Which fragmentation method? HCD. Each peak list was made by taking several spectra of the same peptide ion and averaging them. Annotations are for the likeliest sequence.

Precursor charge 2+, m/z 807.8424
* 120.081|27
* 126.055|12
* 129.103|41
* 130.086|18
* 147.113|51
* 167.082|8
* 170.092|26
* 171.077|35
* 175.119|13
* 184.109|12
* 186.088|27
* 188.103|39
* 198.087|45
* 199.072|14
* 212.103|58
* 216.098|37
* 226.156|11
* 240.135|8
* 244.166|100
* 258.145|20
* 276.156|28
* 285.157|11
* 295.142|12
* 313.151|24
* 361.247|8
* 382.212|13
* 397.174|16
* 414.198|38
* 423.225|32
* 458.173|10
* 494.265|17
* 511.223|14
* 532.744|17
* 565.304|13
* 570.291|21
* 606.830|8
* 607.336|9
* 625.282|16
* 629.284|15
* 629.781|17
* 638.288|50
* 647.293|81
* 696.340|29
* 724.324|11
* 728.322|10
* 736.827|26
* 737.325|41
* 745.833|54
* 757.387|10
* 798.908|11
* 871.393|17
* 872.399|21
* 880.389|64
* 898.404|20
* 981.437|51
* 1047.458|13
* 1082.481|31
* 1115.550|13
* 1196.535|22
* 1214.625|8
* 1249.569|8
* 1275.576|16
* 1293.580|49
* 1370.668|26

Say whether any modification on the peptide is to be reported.
Yes, the peptide has acetylation on T5 and oxidation on M6.

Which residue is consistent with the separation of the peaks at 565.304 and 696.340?
A difference of 131.036 is observed; it matches methionine (M), residue mass 131.040.

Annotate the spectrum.
120.081 is imm. F, 129.103 is y1-H2O, 130.086 is y1-NH3, 147.113 is y1, 188.103 is a2, 198.087 is b2-H2O, 199.072 is b2-NH3, 216.098 is b2, 258.145 is y2-H2O, 276.156 is y2, 285.157 is a3, 295.142 is b3-H2O, 313.151 is b3, 423.225 is y3, 494.265 is y4, 565.304 is y5, 696.340 is y6, 880.389 is y8-H2O, 898.404 is y8, 981.437 is y9-CH4SO

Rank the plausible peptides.
QSPNT(+42.01)M(+15.99)SDMAAFEK
Certainty: 98%
Alternative assignments: none

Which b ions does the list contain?
b2 and b3.

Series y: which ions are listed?
y1, y2, y3, y4, y5, y6 and y8.